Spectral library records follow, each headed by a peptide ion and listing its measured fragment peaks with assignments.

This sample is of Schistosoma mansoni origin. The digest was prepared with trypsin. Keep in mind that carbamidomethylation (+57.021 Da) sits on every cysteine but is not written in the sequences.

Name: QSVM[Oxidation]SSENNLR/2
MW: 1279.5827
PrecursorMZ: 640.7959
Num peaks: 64
99.770 30
101.071 75 a1
110.071 24
126.055 26
128.152 23
129.102 212
130.086 26
136.076 56
147.113 16
151.364 15
153.065 37
166.086 87
169.133 16
170.092 62
170.613 23
171.076 67
175.119 134 y1
180.076 24
182.082 14
188.103 36 a2
197.128 18
198.087 157 b2-H2O
216.098 74 b2
233.128 109
235.075 20 internal-M[Oxidation]S
247.112 17 internal-VM[Oxidation]
252.134 85
269.161 21
270.145 42
275.208 17
279.146 44
280.129 110
288.204 72 y2
297.156 119 b3-H2O
298.140 81 b3-NH3
302.270 15
315.166 31 b3
353.182 19
402.801 31
402.832 44
402.859 28
434.646 21
437.422 20
437.679 23
445.176 104 b4-NH3
491.177 22
516.289 97 y4
529.248 24
645.333 144 y5
732.361 353 y6
783.375 28
801.382 142 y7-H2O
802.372 31 y7-NH3
803.485 162
805.405 50
819.396 999 y7
885.425 28
902.430 542 y8-CH4SO
920.430 146
966.431 185 y8
1001.503 267 y9-CH4SO
1065.497 57 y9
1083.495 162
1264.195 38
Conf.: very strong, 99%